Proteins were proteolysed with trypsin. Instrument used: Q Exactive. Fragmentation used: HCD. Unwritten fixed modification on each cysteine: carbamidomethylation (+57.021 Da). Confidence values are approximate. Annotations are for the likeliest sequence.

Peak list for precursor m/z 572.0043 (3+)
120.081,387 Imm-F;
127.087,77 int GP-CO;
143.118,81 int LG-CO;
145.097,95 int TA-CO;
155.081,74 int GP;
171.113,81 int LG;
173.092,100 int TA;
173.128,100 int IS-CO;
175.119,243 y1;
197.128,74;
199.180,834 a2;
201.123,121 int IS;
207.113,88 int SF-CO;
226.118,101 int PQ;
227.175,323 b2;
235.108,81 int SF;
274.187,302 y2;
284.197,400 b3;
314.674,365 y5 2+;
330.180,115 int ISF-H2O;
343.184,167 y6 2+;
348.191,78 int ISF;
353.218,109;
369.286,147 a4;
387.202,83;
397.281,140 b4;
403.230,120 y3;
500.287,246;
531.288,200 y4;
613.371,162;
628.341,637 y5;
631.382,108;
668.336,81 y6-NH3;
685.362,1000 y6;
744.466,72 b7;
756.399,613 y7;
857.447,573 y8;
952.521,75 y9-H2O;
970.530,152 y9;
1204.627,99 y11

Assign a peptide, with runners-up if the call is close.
{"LLGLISFLTAGPQEVR": 0.99}

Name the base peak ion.
You are looking at y6 at m/z 685.362, which corresponds to the last 6 residues (GPQEVR), charge 1+.